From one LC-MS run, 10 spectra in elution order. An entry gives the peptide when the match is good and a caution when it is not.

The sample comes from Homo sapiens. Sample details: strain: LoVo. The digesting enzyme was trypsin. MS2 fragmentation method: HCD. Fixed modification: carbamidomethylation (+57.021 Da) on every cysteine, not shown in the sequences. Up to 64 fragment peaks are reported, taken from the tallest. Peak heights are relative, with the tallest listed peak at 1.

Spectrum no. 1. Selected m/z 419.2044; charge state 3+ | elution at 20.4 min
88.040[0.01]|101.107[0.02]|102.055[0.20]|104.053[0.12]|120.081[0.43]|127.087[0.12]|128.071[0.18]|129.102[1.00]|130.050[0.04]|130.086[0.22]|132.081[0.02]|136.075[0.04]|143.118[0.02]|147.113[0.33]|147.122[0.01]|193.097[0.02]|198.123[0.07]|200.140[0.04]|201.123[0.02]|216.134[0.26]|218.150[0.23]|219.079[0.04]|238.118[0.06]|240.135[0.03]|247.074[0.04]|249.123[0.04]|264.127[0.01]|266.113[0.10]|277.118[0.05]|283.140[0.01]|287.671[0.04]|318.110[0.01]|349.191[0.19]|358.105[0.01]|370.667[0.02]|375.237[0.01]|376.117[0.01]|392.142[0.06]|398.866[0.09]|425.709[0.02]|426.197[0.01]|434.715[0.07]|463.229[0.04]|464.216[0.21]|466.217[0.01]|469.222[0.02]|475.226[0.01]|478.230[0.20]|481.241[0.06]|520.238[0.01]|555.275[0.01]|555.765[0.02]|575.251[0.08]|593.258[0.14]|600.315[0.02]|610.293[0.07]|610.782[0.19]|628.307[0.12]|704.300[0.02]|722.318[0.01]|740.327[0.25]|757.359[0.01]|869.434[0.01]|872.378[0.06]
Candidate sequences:
1. [Carbamyl]-EKSKFEDMAK (near certain)
Elemental formula: C53H86N14O19S
Intensity explained: 78%
Observed mass: 1254.591 Da
Fragment annotation:
  88.040 immonium D
  101.107 immonium K
  102.055 immonium E
  104.053 immonium M
  120.081 immonium F
  129.102 y1-H2O+
  130.086 y1-NH3+
  147.113 y1+
  198.123 KS-H2O internal
  200.140 y2-H2O+
  201.123 y2-NH3+
  216.134 KS internal
  218.150 y2+
  219.079 DM-CO internal
  247.074 DM internal
  249.123 FE-CO internal
  277.118 FE internal
  283.140 b2-H2O+
  318.110 DMA internal
  349.191 y3+
  358.105 EDM-H2O internal
  370.667 y6++
  376.117 EDM internal
  392.142 FED internal
  425.709 y7-H2O++
  426.197 y7-NH3++
  434.715 y7++
  464.216 y4+
  469.222 y8-H2O++
  478.230 y8++
  520.238 KFED internal
  575.251 y5-H2O+
  593.258 y5+
  628.307 precursor++
  722.318 y6-H2O+
  740.327 y6+

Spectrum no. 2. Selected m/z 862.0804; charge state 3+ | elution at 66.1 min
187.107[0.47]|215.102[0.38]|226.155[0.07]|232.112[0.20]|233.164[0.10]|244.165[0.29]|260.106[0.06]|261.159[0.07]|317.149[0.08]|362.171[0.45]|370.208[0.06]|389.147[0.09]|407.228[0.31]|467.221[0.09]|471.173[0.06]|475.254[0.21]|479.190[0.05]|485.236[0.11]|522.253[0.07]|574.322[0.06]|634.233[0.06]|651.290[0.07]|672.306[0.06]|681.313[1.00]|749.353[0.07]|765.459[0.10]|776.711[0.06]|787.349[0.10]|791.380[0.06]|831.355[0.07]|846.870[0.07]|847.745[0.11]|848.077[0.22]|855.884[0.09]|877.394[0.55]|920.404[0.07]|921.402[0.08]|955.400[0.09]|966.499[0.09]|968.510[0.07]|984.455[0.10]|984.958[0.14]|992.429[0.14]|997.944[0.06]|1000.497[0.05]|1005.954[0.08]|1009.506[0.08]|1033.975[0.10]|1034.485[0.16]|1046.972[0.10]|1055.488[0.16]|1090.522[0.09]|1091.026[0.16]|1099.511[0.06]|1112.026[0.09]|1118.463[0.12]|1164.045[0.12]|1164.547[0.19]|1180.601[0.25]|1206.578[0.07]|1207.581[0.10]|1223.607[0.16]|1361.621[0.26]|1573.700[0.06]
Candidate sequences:
1. DVFLVK[Carbamyl]EHPDPGSKDPEEDYPK (near certain)
Elemental formula: C115H170N28O40
Intensity explained: 64%
Observed mass: 2583.219 Da
Fragment annotation:
  187.107 a2+
  215.102 b2+
  226.155 y2-H2O+
  233.164 FL-CO internal
  244.165 y2+
  261.159 FL internal
  317.149 y5-H2O++
  362.171 b3+
  370.208 PGSK internal
  407.228 y3+
  471.173 DPEE internal
  475.254 b4+
  479.190 EHPD internal
  485.236 PGSKD internal
  522.253 y4+
  574.322 b5+
  634.233 PEEDY internal
  672.306 y12-H2O++
  681.313 y12++
  787.349 y14++
  846.870 y15-H2O++
  855.884 y15++
  877.394 y7+
  920.404 y16++
  1005.954 y17++
  1046.972 y18-NH3++
  1055.488 y18++
  1112.026 y19++
  1206.578 b10-NH3+
  1207.581 b10-NH3+ iso1
  1223.607 b10+
  1361.621 y12+
  1573.700 y14+

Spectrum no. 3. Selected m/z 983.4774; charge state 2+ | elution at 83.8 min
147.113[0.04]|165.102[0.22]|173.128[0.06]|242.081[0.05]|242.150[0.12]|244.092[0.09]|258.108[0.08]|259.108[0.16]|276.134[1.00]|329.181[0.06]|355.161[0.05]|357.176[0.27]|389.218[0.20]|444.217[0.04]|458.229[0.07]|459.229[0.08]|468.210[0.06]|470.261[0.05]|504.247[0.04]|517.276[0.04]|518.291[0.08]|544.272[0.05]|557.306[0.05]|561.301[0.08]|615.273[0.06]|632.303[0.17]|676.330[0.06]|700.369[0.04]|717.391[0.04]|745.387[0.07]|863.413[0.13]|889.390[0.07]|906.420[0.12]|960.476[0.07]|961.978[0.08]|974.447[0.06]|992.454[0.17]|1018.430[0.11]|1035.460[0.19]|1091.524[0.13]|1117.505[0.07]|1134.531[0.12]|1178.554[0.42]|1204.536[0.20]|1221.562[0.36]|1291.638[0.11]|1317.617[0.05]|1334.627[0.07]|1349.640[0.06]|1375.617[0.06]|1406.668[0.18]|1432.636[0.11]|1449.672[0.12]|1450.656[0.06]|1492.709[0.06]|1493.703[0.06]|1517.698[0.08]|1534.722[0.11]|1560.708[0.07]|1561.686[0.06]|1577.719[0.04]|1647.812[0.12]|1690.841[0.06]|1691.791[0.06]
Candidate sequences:
1. FQIQDISVETEDNK[Carbamyl]EK (near certain)
Elemental formula: C83H132N22O33
Intensity explained: 57%
Observed mass: 1964.940 Da
Fragment annotation:
  147.113 y1+
  242.150 QI internal
  244.092 QD internal
  259.108 b2-NH3+
  276.134 b2+
  357.176 IQD internal
  389.218 b3+
  470.261 IQDI internal
  517.276 b4+
  544.272 y4-NH3+
  561.301 y4+
  615.273 b5-NH3+
  632.303 b5+
  676.330 y5+
  717.391 a6+
  745.387 b6+
  889.390 y7-NH3+
  906.420 y7+
  1018.430 y8-NH3+
  1035.460 y8+
  1117.505 y9-NH3+
  1134.531 y9+
  1204.536 y10-NH3+
  1221.562 y10+
  1317.617 y11-NH3+
  1334.627 y11+
  1432.636 y12-NH3+
  1449.672 y12+
  1560.708 y13-NH3+
  1577.719 y13+

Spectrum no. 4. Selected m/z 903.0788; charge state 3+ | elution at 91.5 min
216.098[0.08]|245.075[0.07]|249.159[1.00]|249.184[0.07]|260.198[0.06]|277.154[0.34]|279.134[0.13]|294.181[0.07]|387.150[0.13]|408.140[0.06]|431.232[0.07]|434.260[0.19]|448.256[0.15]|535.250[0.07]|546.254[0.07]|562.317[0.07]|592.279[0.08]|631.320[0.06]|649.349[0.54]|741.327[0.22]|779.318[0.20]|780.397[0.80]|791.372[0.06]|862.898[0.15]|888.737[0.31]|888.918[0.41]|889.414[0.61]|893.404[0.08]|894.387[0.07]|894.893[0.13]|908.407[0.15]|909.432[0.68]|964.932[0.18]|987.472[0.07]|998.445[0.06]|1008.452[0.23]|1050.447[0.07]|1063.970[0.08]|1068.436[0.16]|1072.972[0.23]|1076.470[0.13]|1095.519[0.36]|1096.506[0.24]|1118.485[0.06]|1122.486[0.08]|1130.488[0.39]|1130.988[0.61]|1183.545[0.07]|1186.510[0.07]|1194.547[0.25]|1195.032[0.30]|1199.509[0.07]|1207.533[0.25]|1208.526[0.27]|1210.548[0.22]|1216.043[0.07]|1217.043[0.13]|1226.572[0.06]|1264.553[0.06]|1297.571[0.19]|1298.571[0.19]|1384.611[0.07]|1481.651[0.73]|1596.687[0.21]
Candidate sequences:
1. [Carbamyl]-YLKDESGFKDPSSDWEMSQSSIK (toss-up)
2. YLK[Carbamyl]DESGFKDPSSDWEMSQSSIK (toss-up)
The doubt is over which residue is modified.
Observed mass: 2706.215 Da
Fragment annotation for the first candidate:
  216.098 SQ internal
  245.075 DE internal
  260.198 y2+
  387.150 DPSS internal
  431.232 b3-NH3+
  434.260 y4+
  448.256 b3+
  546.254 b4-NH3+
  562.317 y5+
  649.349 y6+
  741.327 y13++
  780.397 y7+
  862.898 y15++
  909.432 y8+
  964.932 y17++
  1008.452 y18++
  1063.970 y19-H2O++
  1072.972 y19++
  1095.519 y9+
  1130.488 y20++
  1130.988 y20++ iso1
  1194.547 y21++
  1210.548 y10+
  1226.572 b10+
  1297.571 y11+
  1298.571 y11+ iso1
  1384.611 y12+
  1481.651 y13+
  1596.687 y14+

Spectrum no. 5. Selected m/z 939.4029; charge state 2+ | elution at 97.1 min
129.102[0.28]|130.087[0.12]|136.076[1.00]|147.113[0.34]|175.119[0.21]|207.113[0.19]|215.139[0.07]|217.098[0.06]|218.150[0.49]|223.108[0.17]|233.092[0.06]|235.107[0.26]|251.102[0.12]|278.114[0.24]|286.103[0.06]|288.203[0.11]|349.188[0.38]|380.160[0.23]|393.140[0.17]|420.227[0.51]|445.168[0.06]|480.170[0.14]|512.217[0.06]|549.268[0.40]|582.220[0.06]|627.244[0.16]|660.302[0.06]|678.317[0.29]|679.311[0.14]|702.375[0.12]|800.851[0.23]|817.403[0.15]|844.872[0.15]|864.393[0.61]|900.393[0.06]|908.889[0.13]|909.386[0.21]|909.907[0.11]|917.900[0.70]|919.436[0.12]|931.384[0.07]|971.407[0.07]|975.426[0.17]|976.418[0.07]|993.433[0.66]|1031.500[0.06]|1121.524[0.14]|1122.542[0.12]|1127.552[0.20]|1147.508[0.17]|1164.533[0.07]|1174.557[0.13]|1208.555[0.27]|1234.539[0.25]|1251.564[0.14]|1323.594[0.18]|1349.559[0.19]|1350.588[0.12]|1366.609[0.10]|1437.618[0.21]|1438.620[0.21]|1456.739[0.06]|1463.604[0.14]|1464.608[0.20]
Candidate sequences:
1. FSYNDSK[Carbamyl]EWEEAMAK (very likely)
2. [Carbamyl]-FSYNDSKEWEEAMAK (long shot)
The doubt is over which residue is modified.
Elemental formula: C82H116N20O29S
Intensity explained: 66%
Observed mass: 1876.791 Da
Fragment annotation for the first candidate:
  129.102 y1-H2O+
  130.087 y1-NH3+
  136.076 immonium Y
  147.113 y1+
  207.113 a2+
  217.098 b2-H2O+
  218.150 y2+
  223.108 SY-CO internal
  233.092 SY-H2O internal
  235.107 b2+
  251.102 SY internal
  278.114 YN internal
  349.188 y3+
  380.160 b3-H2O+
  393.140 YND internal
  420.227 y4+
  445.168 EWE internal
  480.170 SYND internal
  512.217 b4+
  549.268 y5+
  627.244 b5+
  660.302 y6-H2O+
  678.317 y6+
  864.393 y7+
  975.426 y8-H2O+
  976.418 y8-NH3+
  993.433 y8+
  1147.508 y9-NH3+
  1164.533 y9+
  1234.539 y10-NH3+
  1251.564 y10+
  1349.559 y11-NH3+
  1366.609 y11+
  1463.604 y12-NH3+
  1464.608 y12-NH3+ iso1

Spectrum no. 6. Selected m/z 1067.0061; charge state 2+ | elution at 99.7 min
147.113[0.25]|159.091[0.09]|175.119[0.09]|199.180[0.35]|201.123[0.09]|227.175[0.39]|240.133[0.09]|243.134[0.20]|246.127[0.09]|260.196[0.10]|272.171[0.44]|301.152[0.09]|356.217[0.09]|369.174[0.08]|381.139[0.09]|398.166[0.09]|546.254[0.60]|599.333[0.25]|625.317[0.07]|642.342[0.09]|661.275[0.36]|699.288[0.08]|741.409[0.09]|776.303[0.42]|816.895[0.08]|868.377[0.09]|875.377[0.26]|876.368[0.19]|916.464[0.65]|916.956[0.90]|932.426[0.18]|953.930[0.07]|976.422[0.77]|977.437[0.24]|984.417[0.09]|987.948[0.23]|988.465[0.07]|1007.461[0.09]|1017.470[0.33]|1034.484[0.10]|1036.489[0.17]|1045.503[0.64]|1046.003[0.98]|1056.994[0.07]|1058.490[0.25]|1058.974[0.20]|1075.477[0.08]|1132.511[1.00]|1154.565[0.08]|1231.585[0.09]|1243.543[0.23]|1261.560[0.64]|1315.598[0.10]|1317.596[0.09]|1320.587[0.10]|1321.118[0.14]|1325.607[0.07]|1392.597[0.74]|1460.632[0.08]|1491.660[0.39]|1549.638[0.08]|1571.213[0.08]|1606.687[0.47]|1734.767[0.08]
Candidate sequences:
1. [Carbamyl]-IIEKDVMEGVTVDDHMMK (likely)
2. IIEK[Carbamyl]DVMEGVTVDDHMMK (long shot)
The doubt is over which residue is modified.
Observed mass: 2131.998 Da
Fragment annotation for the first candidate:
  147.113 y1+
  201.123 VT internal
  243.134 IE internal
  546.254 y4+
  625.317 b5-NH3+
  642.342 b5+
  661.275 y5+
  741.409 b6+
  776.303 y6+
  875.377 y7+
  932.426 y16++
  976.422 y8+
  1058.490 precursor-NH3++
  1075.477 y9+
  1132.511 y10+
  1243.543 y11-H2O+
  1261.560 y11+
  1392.597 y12+
  1491.660 y13+
  1606.687 y14+
  1734.767 y15+

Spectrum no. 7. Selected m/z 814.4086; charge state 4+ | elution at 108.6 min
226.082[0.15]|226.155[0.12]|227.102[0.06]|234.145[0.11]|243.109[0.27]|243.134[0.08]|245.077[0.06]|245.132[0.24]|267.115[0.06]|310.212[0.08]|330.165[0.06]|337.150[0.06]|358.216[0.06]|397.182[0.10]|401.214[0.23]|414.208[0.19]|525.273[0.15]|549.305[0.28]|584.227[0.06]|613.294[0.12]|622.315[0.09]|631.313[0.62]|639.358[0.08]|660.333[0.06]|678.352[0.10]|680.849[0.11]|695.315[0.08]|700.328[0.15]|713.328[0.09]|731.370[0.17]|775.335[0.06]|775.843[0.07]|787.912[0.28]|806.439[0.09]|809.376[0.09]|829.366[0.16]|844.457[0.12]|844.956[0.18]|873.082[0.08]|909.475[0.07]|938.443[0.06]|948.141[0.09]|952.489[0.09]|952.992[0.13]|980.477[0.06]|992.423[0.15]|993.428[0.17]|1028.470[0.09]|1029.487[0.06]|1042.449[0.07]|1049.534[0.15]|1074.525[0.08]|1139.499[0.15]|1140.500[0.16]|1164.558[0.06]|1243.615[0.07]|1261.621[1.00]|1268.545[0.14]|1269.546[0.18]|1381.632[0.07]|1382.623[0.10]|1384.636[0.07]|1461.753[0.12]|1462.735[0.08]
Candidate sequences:
1. [Carbamyl]-NQKPKPENQDESELLTVPDGWKEPAFSK (near certain)
Elemental formula: C143H220N38O49
Intensity explained: 62%
Observed mass: 3253.605 Da
Fragment annotation:
  226.155 KP internal
  227.102 PE internal
  234.145 y2+
  243.109 NQ internal
  243.134 EL internal
  245.077 DE internal
  330.165 SEL internal
  397.182 b3-NH3+
  414.208 b3+
  525.273 y9++
  549.305 y5+
  584.227 PENQD internal
  622.315 y11-H2O++
  631.313 y11++
  639.358 b5+
  660.333 y6-H2O+
  678.352 y6+
  680.849 y12++
  713.328 PDGWKE internal
  731.370 y13++
  775.335 b13-H2O++
  775.843 b13-NH3++
  787.912 y14++
  806.439 y7+
  844.457 y15++
  844.956 y15++ iso1
  952.489 y17++
  952.992 y17++ iso1
  1049.534 y9+
  1074.525 y19++
  1164.558 y10+
  1243.615 y11-H2O+
  1261.621 y11+
  1461.753 y13+
Likely interfering peptide: MLIEFYESPDPER (2+, m/z 813.38): b2+ 245.132, b3+ 358.216, y3+ 401.214, y5+ 613.294, y6+ 700.328, y7+ 829.366, y9+ 1139.499, y10+ 1268.545, y11+ 1381.632

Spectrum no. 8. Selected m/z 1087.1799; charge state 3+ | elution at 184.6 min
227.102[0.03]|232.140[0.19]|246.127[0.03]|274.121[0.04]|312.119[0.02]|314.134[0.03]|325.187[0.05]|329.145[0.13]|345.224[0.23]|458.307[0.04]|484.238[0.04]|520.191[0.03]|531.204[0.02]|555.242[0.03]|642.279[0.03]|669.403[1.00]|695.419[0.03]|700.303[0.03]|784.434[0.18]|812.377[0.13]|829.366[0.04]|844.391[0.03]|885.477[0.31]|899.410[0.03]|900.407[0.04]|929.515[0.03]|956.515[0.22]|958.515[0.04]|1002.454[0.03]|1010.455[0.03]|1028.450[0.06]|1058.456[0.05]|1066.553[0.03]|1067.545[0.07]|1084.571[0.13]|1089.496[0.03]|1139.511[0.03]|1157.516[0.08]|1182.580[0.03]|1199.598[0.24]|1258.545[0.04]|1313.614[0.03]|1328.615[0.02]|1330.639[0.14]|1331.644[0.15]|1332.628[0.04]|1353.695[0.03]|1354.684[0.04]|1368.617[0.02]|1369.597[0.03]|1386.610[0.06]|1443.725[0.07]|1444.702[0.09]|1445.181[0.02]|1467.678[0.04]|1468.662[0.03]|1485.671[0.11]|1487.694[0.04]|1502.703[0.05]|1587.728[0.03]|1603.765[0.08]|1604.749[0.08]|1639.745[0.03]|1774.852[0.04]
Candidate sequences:
1. AQEPESGLSEETQVK[Carbamyl]CLMDQATDPNILGR (near certain)
Elemental formula: C133H219N39O52S2
Intensity explained: 79%
Observed mass: 3258.518 Da
Fragment annotation:
  227.102 EP internal
  232.140 y2+
  246.127 CL-CO internal
  274.121 CL internal
  312.119 b3-NH3+
  314.134 PES internal
  325.187 PNI internal
  329.145 b3+
  345.224 y3+
  458.307 y4+
  484.238 PESGL internal
  520.191 CLMD internal
  555.242 b5+
  642.279 b6+
  669.403 y6+
  784.434 y7+
  812.377 b8+
  885.477 y8+
  899.410 b9+
  956.515 y9+
  1028.450 b10+
  1066.553 y10-H2O+
  1067.545 y10-NH3+
  1084.571 y10+
  1182.580 y11-NH3+
  1199.598 y11+
  1258.545 b12+
  1313.614 y12-NH3+
  1330.639 y12+
  1331.644 y12+ iso1
  1386.610 b13+
  1443.725 y13+
  1485.671 b14+
  1603.765 y14+
  1639.745 b15-NH3+
  1774.852 y15+

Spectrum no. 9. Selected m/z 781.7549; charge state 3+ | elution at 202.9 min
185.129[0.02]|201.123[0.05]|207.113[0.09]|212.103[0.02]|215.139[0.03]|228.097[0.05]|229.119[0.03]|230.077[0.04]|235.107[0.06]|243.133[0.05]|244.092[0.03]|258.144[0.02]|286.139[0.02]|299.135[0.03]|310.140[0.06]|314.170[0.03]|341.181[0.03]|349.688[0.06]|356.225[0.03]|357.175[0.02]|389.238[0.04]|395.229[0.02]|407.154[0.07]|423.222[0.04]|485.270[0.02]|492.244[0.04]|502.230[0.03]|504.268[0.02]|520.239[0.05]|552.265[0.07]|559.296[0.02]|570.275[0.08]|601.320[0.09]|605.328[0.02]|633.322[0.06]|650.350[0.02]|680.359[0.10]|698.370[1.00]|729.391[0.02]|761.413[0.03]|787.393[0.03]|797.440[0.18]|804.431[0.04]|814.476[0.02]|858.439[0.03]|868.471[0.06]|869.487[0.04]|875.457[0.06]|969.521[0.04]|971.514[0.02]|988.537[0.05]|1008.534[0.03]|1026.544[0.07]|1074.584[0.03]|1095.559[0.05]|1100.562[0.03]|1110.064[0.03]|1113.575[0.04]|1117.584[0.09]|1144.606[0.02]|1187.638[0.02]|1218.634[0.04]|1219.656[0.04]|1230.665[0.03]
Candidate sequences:
1. YAGDIIK[Carbamyl]ALELSGTAVPPDLEK (near certain)
Elemental formula: C105H171N25O35
Intensity explained: 84%
Observed mass: 2342.243 Da
Fragment annotation:
  185.129 AL internal
  201.123 LS internal
  207.113 a2+
  215.139 LE-CO internal
  229.119 DI internal
  235.107 b2+
  243.133 LE internal
  244.092 AGD internal
  258.144 y2-H2O+
  286.139 GDI internal
  310.140 PPD internal
  314.170 ALE internal
  349.688 y6++
  356.225 IK[Carbamyl]A internal
  357.175 AGDI internal
  389.238 y3+
  407.154 b4+
  423.222 PPDL internal
  485.270 y9++
  492.244 a5+
  502.230 b5-H2O+
  504.268 y4+
  520.239 b5+
  552.265 PPDLE internal
  559.296 b10++
  601.320 y5+
  605.328 a6+
  633.322 b6+
  650.350 b12-H2O++
  680.359 y6-H2O+
  698.370 y6+
  761.413 y15-H2O++
  787.393 b7-NH3+
  797.440 y7+
  858.439 b8-NH3+
  868.471 y8+
  875.457 b8+
  969.521 y9+
  971.514 b9-NH3+
  988.537 b9+
  1008.534 y10-H2O+
  1026.544 y10+
  1095.559 y11-H2O+
  1100.562 b10-NH3+
  1113.575 y11+
  1117.584 b10+
  1230.665 b11+

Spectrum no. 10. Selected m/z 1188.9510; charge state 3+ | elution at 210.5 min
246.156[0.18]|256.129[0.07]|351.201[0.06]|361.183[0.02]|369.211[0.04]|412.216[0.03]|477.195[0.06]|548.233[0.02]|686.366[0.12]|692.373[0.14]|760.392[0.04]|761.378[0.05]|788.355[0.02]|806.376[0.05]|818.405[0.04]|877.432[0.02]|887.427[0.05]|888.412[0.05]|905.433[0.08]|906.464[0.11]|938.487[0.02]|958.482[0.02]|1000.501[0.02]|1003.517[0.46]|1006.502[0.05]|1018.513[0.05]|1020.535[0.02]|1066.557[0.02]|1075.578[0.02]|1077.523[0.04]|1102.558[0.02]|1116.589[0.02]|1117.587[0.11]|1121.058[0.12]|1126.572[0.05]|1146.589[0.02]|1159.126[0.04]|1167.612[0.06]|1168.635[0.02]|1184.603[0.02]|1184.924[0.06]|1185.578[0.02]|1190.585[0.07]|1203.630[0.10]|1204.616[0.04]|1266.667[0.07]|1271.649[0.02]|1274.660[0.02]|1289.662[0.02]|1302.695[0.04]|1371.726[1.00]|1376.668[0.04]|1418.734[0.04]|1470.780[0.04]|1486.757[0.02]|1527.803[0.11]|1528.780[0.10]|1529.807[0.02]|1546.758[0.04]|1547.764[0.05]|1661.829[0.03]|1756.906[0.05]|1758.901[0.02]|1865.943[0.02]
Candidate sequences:
1. [Carbamyl]-VLPTYDASKVTASGPGLSSYGVPASLPVDFAIDAR (very likely)
Elemental formula: C160H250N40O52
Intensity explained: 62%
Observed mass: 3563.831 Da
Fragment annotation:
  246.156 y2+
  256.129 PAS internal
  361.183 y3+
  369.211 PASL internal
  477.195 PTYD internal
  548.233 PTYDA internal
  686.366 y13++
  692.373 y6+
  906.464 y8+
  1000.501 b9-H2O+
  1003.517 y9+
  1018.513 b9+
  1066.557 y21++
  1116.589 y10+
  1117.587 b10+
  1203.630 y11+
  1271.649 b12-H2O+
  1274.660 y12+
  1289.662 b12+
  1371.726 y13+
  1470.780 y14+
  1527.803 y15+
  1547.764 y31-NH3++